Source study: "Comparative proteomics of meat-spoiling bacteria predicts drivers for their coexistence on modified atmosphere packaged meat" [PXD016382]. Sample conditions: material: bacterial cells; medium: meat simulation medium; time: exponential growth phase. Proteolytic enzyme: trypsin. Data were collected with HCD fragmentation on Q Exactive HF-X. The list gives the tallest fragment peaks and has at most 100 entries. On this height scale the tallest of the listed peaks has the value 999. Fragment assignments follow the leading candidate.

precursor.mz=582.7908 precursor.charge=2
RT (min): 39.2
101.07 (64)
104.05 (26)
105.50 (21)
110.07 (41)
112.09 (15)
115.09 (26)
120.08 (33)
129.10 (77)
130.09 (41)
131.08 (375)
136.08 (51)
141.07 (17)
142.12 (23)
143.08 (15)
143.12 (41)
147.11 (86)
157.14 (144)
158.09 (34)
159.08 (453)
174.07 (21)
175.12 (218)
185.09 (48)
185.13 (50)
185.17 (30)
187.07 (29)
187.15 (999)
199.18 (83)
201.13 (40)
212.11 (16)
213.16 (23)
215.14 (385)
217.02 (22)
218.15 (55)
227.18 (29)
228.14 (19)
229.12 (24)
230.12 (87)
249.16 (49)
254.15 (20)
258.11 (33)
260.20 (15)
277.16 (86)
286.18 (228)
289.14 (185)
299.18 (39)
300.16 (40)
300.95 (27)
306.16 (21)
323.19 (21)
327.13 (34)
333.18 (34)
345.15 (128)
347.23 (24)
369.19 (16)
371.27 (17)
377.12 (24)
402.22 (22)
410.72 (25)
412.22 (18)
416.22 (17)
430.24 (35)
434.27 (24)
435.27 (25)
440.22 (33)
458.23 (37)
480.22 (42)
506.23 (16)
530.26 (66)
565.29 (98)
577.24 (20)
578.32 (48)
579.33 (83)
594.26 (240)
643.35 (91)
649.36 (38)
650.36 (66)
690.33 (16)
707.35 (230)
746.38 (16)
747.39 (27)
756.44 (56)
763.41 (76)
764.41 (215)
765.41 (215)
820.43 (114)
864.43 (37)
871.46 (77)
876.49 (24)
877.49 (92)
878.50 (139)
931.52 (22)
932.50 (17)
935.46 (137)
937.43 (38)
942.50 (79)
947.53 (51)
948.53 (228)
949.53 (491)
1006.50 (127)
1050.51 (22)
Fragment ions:
159.08	b2
131.08	a2
594.26	y5
707.35	y6
935.46	y8
345.15	b4
1006.50	y9
820.43	y7
643.35	y6-CH4SO
230.12	b3
147.11	y1
942.50	y9-CH4SO
129.10	y1-H2O
871.46	y8-CH4SO
530.26	y10-H2O²⁺
756.44	y7-CH4SO
218.15	y2
480.22	y4
130.09	y1-NH3
201.13	y2-NH3
458.23	b5
430.24	a5
327.13	b4-H2O
333.18	y3
258.11	internal-AAD
440.22	b5-H2O
104.05	immonium M
410.72	y7²⁺
377.12	internal-NM(+15.99)D
577.24	y5-NH3
416.22	y4-CH4SO
141.07	b2-H2O
690.33	y6-NH3
212.11	b3-H2O
What it could be:
  SAADLLNM(+15.99)DAK (confidence 0.99)
Mods: oxidation on M8
Chemical formula: C47H81N13O19S
Theoretical neutral mass: 1163.5492 Da
Error: +15.3 ppm
Intensity explained: 35%
Backbone bonds with an ion: 9 of 10
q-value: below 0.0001
Residues the ladder does not order: S1-A2
Likely co-fragmented peptide: TIAINAGSSSLK, charge 2, m/z 581.34; its peaks: b2 215.14, y2 260.20, b3 286.18, y3 347.23, y4 434.27, y6 578.32, y7 649.36, y8 763.41, y9 876.49, y10 947.53